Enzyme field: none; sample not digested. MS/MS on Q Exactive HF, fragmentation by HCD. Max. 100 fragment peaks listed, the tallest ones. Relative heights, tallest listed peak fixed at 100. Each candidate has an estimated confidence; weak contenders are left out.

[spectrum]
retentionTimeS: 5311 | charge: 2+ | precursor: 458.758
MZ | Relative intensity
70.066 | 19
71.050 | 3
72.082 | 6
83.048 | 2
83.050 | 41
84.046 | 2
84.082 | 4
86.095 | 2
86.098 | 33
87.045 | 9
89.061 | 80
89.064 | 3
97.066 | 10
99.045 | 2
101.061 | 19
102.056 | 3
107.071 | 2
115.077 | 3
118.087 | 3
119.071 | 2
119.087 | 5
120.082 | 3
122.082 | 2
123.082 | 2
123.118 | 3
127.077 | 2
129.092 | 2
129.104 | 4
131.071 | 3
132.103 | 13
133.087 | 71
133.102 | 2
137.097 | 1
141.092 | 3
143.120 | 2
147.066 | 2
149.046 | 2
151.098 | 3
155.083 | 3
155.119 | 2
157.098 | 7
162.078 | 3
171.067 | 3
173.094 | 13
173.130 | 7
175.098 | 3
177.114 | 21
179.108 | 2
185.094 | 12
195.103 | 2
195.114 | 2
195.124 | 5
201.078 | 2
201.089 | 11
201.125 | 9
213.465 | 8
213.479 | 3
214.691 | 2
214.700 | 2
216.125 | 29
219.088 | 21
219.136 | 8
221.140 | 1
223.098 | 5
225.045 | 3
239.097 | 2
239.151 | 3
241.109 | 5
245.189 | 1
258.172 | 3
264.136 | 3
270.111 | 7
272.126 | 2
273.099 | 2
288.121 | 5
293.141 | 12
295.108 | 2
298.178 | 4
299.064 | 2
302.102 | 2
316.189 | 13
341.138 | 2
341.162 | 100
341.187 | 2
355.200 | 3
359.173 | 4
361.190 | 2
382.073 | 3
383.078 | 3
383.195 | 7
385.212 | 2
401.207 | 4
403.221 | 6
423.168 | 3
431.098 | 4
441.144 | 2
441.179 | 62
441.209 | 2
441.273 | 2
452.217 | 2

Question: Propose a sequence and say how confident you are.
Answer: AESIISPSL
How sure: 99%

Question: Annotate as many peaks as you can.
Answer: 132.10 = y1, 219.14 = y2, 316.19 = y3, 403.22 = y4, 201.09 = b2, 288.12 = b3, 401.21 = b4, 201.13 = y2-H2O, 298.18 = y3-H2O, 385.21 = y4-H2O, 270.11 = b3-H2O, 383.20 = b4-H2O, 173.09 = a2, 70.07 = imm. P, 84.05 = imm. E-H2O, 86.10 = imm. L/I, 102.06 = imm. E

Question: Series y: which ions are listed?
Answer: y1, y2, y3 and y4.

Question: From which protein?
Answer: Zinc finger protein 507 (ZNF507, Q8TCN5), residues 23 to 31.